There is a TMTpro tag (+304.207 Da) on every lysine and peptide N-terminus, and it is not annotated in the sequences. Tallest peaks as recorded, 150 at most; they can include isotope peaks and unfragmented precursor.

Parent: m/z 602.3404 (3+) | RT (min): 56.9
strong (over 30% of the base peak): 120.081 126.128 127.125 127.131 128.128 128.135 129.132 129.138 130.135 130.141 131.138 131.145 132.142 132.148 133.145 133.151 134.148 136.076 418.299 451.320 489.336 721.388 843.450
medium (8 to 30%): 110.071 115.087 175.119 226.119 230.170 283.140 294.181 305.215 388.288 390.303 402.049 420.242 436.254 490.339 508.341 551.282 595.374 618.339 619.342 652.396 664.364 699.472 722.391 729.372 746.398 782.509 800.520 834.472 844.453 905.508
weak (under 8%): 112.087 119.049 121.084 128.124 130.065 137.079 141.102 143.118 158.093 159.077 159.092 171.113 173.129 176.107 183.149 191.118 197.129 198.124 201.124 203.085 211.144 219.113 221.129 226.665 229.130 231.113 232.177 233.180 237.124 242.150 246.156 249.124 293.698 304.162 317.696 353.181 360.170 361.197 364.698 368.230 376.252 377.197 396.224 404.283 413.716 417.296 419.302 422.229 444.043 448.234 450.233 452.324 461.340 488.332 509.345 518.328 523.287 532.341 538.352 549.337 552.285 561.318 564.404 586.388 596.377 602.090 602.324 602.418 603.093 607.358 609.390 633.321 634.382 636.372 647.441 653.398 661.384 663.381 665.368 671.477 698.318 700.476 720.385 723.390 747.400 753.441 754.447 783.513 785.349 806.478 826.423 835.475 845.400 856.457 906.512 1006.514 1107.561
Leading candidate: DMIGIAFTGSGK, 99%
Modifications: only the fixed ones | Formula: C68[13C]14H135N15[15N]4O23S | Mass error: -3.1 ppm | Explained intensity: 57% | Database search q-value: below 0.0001 | Source protein: Probable ATP-dependent RNA helicase DDX41 (DDX41, Q9UJV9) | Location: 220-231 | Species: Homo sapiens | Precursor neutral mass: 1803.999 Da | Residues the ladder does not order: none
Fragment annotation:
451.320 y1
508.341 y2
595.374 y3
652.396 y4
753.441 y5
420.242 b1
551.282 b2
664.364 b3
721.388 b4
834.472 b5
905.508 b6
634.382 y4-H2O
317.696 y4-H2O^2
523.287 a2
636.372 a3
806.478 a5
242.150 internal GIA
120.081 imm. F
305.215 tag ion
126.128 tag reporter
127.125 tag reporter
127.131 tag reporter
128.124 tag reporter
128.128 tag reporter
128.135 tag reporter
129.132 tag reporter
129.138 tag reporter
130.135 tag reporter
130.141 tag reporter
131.138 tag reporter
131.145 tag reporter
132.142 tag reporter
132.148 tag reporter
133.145 tag reporter
133.151 tag reporter
134.148 tag reporter
121.084 imm. F 13C
452.324 y1 13C
509.345 y2 13C
552.285 b2 13C
596.377 y3 13C
653.398 y4 13C
665.368 b3 13C
722.391 b4 13C
723.390 b4 13C2
754.447 y5 13C
835.475 b5 13C
906.512 b6 13C

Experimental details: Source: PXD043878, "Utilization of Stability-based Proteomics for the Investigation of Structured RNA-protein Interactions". The sample was sourced from Homo sapiens. The digest was prepared with trypsin. Measured on Orbitrap Exploris 480 (HCD).